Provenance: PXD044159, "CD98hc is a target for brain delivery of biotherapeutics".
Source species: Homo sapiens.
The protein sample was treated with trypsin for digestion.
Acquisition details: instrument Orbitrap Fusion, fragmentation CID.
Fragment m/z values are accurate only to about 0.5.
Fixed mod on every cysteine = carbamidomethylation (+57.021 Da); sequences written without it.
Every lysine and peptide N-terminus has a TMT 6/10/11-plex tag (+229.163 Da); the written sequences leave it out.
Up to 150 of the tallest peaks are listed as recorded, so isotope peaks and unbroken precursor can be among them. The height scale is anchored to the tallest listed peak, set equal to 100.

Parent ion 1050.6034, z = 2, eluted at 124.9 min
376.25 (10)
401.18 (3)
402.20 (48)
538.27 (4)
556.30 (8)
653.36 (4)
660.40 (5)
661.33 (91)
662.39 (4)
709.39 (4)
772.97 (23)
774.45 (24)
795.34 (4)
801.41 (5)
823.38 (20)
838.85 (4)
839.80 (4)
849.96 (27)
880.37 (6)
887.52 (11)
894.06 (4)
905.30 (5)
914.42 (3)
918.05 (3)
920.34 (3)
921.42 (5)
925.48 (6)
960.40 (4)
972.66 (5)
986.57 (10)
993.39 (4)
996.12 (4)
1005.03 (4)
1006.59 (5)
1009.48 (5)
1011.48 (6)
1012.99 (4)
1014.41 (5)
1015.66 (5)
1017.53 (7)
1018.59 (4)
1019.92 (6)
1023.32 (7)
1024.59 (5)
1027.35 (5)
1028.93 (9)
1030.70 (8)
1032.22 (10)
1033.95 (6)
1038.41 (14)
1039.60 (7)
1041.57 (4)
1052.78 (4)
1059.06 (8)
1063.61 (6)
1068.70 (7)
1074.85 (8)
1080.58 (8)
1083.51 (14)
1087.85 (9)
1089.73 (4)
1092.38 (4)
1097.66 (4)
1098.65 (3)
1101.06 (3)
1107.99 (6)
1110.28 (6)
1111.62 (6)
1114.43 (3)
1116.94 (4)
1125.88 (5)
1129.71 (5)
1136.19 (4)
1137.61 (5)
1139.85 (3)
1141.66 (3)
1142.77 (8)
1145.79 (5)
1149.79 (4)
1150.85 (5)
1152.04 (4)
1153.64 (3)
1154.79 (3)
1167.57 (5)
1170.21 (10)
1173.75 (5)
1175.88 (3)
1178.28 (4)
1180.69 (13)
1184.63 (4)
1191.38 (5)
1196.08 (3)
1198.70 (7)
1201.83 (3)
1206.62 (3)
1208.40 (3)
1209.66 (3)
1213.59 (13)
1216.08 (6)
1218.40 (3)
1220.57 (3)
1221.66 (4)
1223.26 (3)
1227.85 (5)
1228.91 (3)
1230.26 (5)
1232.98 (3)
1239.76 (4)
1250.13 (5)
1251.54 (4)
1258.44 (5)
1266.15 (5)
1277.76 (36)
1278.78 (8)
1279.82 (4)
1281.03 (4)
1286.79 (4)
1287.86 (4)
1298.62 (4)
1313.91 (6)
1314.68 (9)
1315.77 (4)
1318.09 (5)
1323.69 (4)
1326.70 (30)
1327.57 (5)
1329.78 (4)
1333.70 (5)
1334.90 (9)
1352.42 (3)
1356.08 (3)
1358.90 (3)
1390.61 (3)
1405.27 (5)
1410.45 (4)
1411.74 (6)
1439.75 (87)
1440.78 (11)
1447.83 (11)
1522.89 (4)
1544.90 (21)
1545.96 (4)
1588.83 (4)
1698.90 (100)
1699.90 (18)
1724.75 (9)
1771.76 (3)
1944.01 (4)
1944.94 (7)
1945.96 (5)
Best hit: GDPGPP(ox)GPPPVILPGMK (0.90)
Precursor error: +3.2 ppm
Matched intensity: 55%
Residues the ladder does not order: G1-D2, P3-G4, P14-M16
Fragment ions:
1698.90 y15
661.33 y4
1439.75 b13
402.20 b2
1277.76 y10
1326.70 b12
849.96 y15²⁺
774.45 y5
772.97 y13²⁺
1544.90 y13
823.38 b7
1699.90 y15+i
1083.51 y8
1213.59 b11
1180.69 y9
887.52 y6
1440.78 b13+i
1447.83 y12
376.25 y1
986.57 y7
1334.90 y11
1724.75 b16
556.30 b4
1278.78 y10+i
1017.53 b9
1327.57 b12+i
662.39 y4+i
1018.59 b9+i
795.34 a7
653.36 b5
538.27 b4-H2O
1545.96 y13+i
920.34 b8